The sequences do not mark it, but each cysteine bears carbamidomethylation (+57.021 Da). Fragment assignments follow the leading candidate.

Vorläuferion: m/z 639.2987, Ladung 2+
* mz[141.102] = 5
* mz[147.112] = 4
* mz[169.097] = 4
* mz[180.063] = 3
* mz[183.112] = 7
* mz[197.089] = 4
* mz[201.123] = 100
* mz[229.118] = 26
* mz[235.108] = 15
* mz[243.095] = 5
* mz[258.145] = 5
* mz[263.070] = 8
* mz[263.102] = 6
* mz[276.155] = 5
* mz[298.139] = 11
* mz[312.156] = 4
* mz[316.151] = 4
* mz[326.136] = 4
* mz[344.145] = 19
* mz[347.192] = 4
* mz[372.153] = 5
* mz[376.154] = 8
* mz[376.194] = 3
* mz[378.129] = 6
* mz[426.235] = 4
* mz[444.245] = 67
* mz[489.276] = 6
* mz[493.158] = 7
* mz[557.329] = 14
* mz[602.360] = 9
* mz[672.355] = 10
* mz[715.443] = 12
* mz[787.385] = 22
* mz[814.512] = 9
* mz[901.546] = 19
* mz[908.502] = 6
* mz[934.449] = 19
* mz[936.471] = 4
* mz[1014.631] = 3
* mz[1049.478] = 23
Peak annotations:
147.112	y1 +K
276.155	y2 +E
347.192	y3 +A
444.245	y4 +P
557.329	y5 +L
672.355	y6 +D
787.385	y7 +D
934.449	y8 +F
1049.478	y9 +D
229.118	b2 +DL
344.145	b3 +D
258.145	y2-H2O
426.235	y4-H2O
326.136	b3-H2O
201.123	a2
316.151	a3
141.102	int(PA-CO)
169.097	int(PA)
235.108	int(DF-CO)
263.102	int(DF)
298.139	int(PAE)
378.129	int(DFD)
493.158	int(DFDD)
Suggested sequence: DLDFDDLPAEK - high, 99%
PTMs: none | Formula: C56H84N12O22 | Matched intensity: 77% | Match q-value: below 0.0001 | Species: Bdellovibrio bacteriovorus

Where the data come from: Conditions of this sample: organism: Bdellovibrio bacteriovorus; material: cells; extract: whole cell extract; method: Q Exactive, HCD, 120 min gradient. Proteins were proteolysed with trypsin. Dissociation method: HCD.